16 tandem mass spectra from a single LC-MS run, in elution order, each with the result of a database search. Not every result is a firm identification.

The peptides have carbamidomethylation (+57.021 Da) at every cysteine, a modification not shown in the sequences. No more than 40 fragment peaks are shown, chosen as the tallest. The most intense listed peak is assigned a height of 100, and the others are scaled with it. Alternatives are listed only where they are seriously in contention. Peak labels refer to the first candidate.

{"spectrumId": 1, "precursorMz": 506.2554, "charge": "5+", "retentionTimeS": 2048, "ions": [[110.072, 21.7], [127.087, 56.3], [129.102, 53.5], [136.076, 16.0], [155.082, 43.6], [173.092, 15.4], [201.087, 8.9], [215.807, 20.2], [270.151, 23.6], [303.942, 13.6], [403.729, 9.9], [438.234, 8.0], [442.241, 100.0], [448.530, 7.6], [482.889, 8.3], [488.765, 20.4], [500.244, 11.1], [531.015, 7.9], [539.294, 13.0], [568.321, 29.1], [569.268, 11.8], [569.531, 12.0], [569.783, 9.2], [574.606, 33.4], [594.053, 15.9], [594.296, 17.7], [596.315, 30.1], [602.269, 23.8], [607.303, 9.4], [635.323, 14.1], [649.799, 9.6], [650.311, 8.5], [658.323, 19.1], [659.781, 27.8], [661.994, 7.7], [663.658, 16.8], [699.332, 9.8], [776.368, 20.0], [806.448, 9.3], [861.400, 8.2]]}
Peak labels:
110.072  immonium H
127.087  a2
155.082  b2
270.151  y5²⁺
403.729  y8²⁺
438.234  internal-P[Oxidation]GPIG
442.241  y4
488.765  y10²⁺
539.294  y5
574.606  b19³⁺
596.315  y6
663.658  b22³⁺
699.332  b16-NH3²⁺
776.368  b17²⁺
806.448  y8
861.400  b19²⁺
Sequence: GPVGPHGPP[Oxidation]GKDGTSGHP[Oxidation]GPIGPP[Oxidation]GPR
ID confidence: speculative
Not ruled out: none

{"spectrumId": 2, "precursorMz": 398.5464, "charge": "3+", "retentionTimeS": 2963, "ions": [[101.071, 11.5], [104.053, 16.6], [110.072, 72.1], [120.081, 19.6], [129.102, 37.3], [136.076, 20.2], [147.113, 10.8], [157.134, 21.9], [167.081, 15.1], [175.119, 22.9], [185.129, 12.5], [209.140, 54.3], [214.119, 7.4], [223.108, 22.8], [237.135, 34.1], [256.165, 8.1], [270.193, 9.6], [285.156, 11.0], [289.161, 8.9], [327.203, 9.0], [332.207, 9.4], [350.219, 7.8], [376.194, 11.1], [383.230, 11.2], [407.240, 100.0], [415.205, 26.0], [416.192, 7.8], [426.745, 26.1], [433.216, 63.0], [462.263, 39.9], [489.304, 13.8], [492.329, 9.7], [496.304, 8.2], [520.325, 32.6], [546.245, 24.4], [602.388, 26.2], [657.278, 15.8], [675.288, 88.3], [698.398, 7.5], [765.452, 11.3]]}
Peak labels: none
Sequence: unknown

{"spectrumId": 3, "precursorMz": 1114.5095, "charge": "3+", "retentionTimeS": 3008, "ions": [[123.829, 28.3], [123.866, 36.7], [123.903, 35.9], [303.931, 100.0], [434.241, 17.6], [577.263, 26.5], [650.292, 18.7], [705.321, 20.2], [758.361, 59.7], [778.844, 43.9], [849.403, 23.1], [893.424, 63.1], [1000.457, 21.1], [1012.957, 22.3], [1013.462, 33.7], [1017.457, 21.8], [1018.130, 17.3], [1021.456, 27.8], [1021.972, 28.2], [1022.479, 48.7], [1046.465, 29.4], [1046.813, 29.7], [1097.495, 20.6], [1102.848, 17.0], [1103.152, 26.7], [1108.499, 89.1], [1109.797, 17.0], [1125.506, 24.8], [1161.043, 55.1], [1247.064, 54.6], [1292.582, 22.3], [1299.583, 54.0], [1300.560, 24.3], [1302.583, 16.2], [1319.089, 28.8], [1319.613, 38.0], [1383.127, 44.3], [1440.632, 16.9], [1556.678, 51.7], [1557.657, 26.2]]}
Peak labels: none
Sequence: not identified

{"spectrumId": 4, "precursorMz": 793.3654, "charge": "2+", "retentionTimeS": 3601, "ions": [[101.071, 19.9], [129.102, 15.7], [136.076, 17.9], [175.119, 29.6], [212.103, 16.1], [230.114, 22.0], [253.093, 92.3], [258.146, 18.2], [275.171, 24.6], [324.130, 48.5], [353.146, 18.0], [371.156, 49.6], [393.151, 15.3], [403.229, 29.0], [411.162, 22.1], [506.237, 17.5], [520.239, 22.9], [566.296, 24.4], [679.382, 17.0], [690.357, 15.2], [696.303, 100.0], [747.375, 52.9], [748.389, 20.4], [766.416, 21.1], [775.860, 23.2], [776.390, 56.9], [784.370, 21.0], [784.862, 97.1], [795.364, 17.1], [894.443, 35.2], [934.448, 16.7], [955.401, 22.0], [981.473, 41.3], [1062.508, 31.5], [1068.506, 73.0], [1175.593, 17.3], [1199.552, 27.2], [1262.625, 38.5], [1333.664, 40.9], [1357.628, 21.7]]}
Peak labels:
101.071  immonium Q
175.119  y1
253.093  b2
324.130  b3
393.151  b4-H2O
411.162  b4
506.237  b5-H2O
784.370  prec-H2O²⁺
784.862  prec-NH3²⁺
934.448  y8
1062.508  y9
1068.506  b10
1175.593  y10
1262.625  y11
1333.664  y12
Sequence: DHASIQMN[Deamidated]VAEVDR
ID confidence: fair
Not ruled out: none

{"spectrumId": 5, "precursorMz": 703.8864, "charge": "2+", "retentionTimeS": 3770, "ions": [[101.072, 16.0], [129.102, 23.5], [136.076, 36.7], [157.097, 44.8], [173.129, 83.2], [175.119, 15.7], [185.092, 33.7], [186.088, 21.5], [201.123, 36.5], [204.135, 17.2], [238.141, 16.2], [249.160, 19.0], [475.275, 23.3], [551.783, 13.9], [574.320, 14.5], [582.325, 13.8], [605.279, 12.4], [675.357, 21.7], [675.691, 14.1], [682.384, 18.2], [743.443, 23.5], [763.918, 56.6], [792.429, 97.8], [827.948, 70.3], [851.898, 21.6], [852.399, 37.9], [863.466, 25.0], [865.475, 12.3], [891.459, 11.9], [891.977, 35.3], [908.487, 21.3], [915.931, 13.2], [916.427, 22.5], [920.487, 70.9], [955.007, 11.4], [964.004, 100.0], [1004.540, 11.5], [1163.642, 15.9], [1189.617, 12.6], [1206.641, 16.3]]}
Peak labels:
101.072  immonium Q
129.102  y1-H2O
136.076  immonium Y
173.129  a2
201.123  b2
204.135  y2
574.320  y5
891.459  y7-NH3
908.487  y7
1004.540  y8-NH3
1189.617  y10-NH3
1206.641  y10
Sequence: TVGQLYK[Carbamyl]EQLGK
ID confidence: tentative
Not ruled out: none

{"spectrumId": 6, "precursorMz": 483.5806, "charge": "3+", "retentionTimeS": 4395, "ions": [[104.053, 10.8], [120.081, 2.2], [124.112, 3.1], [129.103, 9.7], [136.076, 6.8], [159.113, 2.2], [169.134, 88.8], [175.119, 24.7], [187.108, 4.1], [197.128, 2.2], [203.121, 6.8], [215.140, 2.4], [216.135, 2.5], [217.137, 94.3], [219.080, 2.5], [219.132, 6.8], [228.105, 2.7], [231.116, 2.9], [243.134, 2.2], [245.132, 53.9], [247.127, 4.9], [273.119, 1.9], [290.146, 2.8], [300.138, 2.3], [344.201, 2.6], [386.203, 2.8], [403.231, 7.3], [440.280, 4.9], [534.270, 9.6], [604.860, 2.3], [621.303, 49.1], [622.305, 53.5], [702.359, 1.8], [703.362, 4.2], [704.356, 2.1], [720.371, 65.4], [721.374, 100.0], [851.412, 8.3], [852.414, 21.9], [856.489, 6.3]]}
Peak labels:
104.053  immonium M
175.119  y1
219.080  a2
856.489  y8
Sequence: MDMSKPDLTAALR
ID confidence: speculative
Not ruled out: KVPAHM[Oxidation]PHMIDR with an M+1 precursor [speculative]

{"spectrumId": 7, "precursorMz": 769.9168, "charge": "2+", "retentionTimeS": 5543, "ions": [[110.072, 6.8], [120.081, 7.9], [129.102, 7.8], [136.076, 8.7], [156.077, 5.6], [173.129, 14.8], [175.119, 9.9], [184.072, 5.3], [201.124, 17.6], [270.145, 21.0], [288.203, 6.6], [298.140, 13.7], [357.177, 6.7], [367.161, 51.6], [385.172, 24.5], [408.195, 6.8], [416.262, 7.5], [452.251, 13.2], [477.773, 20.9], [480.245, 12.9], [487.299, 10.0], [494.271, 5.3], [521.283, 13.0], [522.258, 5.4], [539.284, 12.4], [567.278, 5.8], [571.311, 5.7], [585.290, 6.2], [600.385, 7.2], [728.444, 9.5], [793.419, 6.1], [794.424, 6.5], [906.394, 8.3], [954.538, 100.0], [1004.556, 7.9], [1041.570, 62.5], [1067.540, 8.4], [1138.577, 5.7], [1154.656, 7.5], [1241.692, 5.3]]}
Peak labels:
173.129  internal-SI-CO
175.119  y1
201.124  internal-SI
270.145  a3
288.203  y2
298.140  b3
357.177  a4
367.161  b4-H2O
385.172  b4
416.262  y3
477.773  y8²⁺
480.245  b5-H2O
487.299  y4
539.284  internal-PEQLA
567.278  b6-H2O
585.290  b6
600.385  y5
728.444  y6
954.538  y8
1041.570  y9
1154.656  y10
1241.692  y11
Sequence: D[Dehydrated]SISLSPEQLAQLR
ID confidence: tentative
Not ruled out: DS[Dehydrated]ISLSPEQLAQLR [speculative]

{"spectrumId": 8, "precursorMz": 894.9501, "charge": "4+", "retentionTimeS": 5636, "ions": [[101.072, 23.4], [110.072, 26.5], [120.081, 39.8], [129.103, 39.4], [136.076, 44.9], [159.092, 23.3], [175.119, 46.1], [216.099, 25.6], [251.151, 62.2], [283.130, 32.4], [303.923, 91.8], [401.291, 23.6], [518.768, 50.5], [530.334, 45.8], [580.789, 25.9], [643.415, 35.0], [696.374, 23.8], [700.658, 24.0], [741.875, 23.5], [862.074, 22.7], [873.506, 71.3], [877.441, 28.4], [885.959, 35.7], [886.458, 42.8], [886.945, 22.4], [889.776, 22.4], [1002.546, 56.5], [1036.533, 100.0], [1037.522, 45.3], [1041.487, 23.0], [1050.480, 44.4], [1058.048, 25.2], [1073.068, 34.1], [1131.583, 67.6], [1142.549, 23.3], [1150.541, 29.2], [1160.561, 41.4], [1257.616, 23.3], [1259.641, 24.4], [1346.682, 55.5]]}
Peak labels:
101.072  immonium Q
110.072  immonium H
175.119  y1
216.099  internal-QS
401.291  y3
530.334  y4
580.789  b12²⁺
643.415  y5
741.875  b15-NH3²⁺
873.506  y7
1002.546  y8
1050.480  b21-NH3²⁺
1131.583  y9
1142.549  b12-H2O
1150.541  b23-NH3²⁺
1160.561  b12
1257.616  b13
1259.641  y10
1346.682  y11
Sequence: EGPPGHSKGELAPELGEDTQSLSQEETELELLR with an M+1 precursor
ID confidence: good
Not ruled out: none

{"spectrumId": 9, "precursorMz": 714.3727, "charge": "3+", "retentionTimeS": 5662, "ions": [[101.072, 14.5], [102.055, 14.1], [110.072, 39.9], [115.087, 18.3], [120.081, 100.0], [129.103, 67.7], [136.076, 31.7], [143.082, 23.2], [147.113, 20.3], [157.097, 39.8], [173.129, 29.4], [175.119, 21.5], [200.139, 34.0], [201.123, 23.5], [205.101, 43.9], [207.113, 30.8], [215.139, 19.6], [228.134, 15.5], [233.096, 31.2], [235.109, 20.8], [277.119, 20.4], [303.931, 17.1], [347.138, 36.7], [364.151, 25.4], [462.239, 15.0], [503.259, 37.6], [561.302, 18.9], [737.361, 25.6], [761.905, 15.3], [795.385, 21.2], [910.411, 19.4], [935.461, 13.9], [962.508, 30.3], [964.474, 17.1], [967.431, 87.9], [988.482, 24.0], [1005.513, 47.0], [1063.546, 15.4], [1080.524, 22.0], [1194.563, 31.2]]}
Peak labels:
102.055  immonium E
120.081  immonium F
175.119  y1
364.151  internal-SFE
503.259  y8²⁺
737.361  y6
988.482  y8-NH3
1005.513  y8
Sequence: VSFELFADKVPK[Carbamyl]TAENFR
ID confidence: tentative
Not ruled out: none

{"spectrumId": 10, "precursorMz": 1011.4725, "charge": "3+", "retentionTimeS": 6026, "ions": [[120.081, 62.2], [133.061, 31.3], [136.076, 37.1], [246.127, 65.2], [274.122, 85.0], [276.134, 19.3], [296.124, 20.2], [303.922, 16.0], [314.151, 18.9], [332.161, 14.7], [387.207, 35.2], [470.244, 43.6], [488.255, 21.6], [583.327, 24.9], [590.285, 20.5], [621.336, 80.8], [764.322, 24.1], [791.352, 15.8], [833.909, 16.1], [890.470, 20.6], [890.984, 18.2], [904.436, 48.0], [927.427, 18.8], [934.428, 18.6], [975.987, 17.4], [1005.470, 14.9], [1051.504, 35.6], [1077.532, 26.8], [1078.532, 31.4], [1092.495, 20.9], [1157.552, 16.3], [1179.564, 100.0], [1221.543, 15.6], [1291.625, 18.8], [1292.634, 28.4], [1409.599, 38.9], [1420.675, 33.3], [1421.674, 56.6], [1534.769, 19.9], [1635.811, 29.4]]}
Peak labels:
120.081  immonium F
133.061  y1
136.076  immonium Y
276.134  internal-FQ
296.124  y2
314.151  internal-PSF-H2O
332.161  internal-PSF
590.285  b9²⁺
764.322  y6
791.352  b6
904.436  b7
927.427  y17²⁺
934.428  y8
1005.470  y9
1051.504  b8
1092.495  y10
1179.564  b9
1221.543  y11
1409.599  y13
Sequence: FRCPETLFQPSFIGMESAGIHETTYN
ID confidence: good
Not ruled out: none

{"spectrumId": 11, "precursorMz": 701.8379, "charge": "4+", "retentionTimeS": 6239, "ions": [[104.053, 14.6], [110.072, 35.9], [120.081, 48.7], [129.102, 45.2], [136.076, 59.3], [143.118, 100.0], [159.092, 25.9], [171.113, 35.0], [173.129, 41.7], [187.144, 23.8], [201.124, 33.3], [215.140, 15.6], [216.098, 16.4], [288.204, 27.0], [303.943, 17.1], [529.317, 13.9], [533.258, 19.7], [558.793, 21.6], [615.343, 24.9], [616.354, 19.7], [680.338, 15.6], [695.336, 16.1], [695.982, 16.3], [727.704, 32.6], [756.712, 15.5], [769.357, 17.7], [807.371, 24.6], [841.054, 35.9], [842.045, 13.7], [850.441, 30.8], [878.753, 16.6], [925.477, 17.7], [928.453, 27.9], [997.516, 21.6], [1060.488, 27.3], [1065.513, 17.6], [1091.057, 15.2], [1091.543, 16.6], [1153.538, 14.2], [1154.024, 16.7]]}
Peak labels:
104.053  immonium M
110.072  immonium H
120.081  immonium F
136.076  immonium Y
143.118  a2
159.092  immonium W
171.113  b2
187.144  internal-IT-CO
215.140  internal-IT
216.098  internal-TN
288.204  y2
533.258  y8²⁺
769.357  y17³⁺
807.371  y18³⁺
841.054  y19³⁺
878.753  y20³⁺
928.453  y7
1060.488  y16²⁺
1065.513  y8
1153.538  y17²⁺
Sequence: GIITNWDDMEKIWHHSFYNELR
ID confidence: good
Not ruled out: none

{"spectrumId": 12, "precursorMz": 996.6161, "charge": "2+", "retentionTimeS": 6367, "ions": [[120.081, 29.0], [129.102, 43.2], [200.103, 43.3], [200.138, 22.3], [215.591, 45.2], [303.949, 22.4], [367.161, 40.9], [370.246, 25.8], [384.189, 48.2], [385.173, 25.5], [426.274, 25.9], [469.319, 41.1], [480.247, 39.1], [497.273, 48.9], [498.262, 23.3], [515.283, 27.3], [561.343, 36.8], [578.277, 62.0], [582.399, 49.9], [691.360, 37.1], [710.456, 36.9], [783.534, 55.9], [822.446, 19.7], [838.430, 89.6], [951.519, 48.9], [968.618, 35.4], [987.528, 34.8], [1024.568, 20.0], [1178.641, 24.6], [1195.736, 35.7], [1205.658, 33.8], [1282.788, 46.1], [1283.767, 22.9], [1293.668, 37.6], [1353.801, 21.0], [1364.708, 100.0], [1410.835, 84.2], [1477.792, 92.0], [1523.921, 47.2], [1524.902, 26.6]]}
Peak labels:
129.102  y1-H2O
200.138  b2
370.246  b4
469.319  b5
561.343  y11-NH3²⁺
582.399  b6
710.456  b8
783.534  y7
968.618  y9
1195.736  y12
1282.788  y13
1353.801  y14
1410.835  y15
1523.921  y16
Sequence: AKVAVLGASGGIGQPLSLLLK
ID confidence: good
Not ruled out: none

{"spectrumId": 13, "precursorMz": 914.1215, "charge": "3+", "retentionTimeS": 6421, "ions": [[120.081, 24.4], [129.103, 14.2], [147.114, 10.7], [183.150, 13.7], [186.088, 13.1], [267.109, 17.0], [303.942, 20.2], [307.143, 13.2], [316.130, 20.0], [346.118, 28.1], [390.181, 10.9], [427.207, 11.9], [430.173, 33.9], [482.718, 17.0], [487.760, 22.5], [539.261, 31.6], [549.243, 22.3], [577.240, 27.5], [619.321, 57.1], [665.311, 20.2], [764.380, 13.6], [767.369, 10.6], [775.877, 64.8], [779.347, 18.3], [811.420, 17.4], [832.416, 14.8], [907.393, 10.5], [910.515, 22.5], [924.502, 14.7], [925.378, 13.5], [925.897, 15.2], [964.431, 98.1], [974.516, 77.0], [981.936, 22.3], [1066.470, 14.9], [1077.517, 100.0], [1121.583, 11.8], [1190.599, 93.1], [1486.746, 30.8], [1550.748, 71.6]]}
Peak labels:
120.081  immonium F
129.103  y1-H2O
147.114  y1
186.088  internal-GQ
267.109  b2
316.130  internal-PW[Dioxidation]
346.118  internal-CGQ
390.181  b7²⁺
430.173  internal-PW[Dioxidation]N
482.718  b9²⁺
487.760  y8²⁺
539.261  b10²⁺
577.240  internal-PW[Dioxidation]NF
619.321  b6
665.311  y5
764.380  y6
767.369  y12-NH3²⁺
775.877  y12²⁺
779.347  b7
832.416  y13²⁺
910.515  y8-CH4SO
964.431  b9
974.516  y8
1077.517  b10
1121.583  y9
1190.599  b11
1486.746  y12-CH4SO
1550.748  y12
Sequence: HEPVGVCGQIIPW[Dioxidation]NFPLVM[Oxidation]QGWK
ID confidence: good
Not ruled out: none

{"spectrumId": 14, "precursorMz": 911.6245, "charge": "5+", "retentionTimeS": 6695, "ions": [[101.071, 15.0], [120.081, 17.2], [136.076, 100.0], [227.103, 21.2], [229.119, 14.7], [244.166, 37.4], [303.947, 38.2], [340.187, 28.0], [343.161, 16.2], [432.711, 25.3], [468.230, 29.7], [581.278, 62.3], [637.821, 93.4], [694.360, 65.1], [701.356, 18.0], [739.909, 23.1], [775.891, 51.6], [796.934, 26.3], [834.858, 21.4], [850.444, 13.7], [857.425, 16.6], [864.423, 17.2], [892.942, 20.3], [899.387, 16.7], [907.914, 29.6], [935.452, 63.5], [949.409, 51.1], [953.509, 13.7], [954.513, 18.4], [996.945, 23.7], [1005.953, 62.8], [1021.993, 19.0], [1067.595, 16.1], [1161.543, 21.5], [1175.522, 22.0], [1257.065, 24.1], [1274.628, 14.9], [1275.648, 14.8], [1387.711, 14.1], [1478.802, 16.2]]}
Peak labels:
101.071  immonium Q
120.081  immonium F
136.076  immonium Y
227.103  internal-PE
244.166  y2
340.187  internal-PEL
432.711  b6²⁺
468.230  b7²⁺
581.278  b9²⁺
637.821  b10²⁺
694.360  b11²⁺
701.356  b5
775.891  b12²⁺
834.858  y14²⁺
857.425  b13²⁺
864.423  b6
892.942  b14²⁺
935.452  b7
949.409  y16²⁺
996.945  y17-H2O²⁺
1005.953  y17²⁺
1161.543  b9
1175.522  y20²⁺
1257.065  y21²⁺
1274.628  b10
1387.711  b11
Sequence: RHPYFYAPELLYYAEQYN[Ammonia-loss]EILTQCCAEADKESCLTPK
ID confidence: speculative
Not ruled out: none

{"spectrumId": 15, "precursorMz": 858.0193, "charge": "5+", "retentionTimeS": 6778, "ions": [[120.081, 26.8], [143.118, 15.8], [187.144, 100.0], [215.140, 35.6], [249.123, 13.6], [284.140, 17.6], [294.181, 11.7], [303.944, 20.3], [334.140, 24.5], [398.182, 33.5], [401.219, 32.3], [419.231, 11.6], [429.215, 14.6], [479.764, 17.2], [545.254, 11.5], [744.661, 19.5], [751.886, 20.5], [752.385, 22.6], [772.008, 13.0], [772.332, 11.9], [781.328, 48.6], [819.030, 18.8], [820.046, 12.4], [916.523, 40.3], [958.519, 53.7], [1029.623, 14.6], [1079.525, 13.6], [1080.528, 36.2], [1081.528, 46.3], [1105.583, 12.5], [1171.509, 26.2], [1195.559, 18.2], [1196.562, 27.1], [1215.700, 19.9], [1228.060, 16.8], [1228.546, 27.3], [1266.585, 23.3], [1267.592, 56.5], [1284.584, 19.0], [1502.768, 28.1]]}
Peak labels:
120.081  immonium F
187.144  a2
215.140  b2
294.181  b3-H2O
398.182  internal-PWN
479.764  y8²⁺
545.254  internal-PWNF
751.886  y12²⁺
752.385  y12²⁺+i
958.519  y8
1105.583  y9
1502.768  y12
Sequence: TIPMDGEHFCFTRHEPVGVCGQIIPWNFPLVMQGWK with an M+2 precursor
ID confidence: tentative
Not ruled out: none

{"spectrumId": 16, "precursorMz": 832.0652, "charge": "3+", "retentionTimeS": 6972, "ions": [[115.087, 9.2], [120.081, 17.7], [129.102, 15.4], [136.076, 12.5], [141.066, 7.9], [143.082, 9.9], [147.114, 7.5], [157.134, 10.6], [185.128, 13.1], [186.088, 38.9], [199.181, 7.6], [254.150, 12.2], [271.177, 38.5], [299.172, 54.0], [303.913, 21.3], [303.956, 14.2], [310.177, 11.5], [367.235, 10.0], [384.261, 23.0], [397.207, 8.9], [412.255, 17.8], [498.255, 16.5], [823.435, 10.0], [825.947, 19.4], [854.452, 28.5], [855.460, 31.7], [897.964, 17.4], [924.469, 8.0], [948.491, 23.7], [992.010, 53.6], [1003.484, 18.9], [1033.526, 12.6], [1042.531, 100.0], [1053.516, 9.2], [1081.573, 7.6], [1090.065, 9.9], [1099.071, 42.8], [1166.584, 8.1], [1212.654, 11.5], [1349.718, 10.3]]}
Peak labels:
115.087  a2
120.081  immonium F
129.102  y1-H2O
136.076  immonium Y
143.082  b2
147.114  y1
823.435  y7
924.469  y8
1053.516  y9
Sequence: AAEDYGVIKTDMFQ[Deamidated]TVDLYEGK
ID confidence: tentative
Not ruled out: AAEDYGVIKTDMFQTVDLYEGK with an M+1 precursor [speculative]

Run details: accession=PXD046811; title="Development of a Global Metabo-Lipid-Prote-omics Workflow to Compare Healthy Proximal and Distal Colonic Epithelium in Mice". Sample organism: Mus musculus. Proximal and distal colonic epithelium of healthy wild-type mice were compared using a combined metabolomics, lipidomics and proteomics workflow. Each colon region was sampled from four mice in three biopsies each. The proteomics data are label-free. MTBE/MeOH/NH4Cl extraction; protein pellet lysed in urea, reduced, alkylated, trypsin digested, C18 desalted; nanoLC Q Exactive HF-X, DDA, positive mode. Experimental condition: genotype: wild type; health: healthy. Proteolysis: trypsin. The spectra come from Q Exactive HF-X, and fragmentation was by HCD.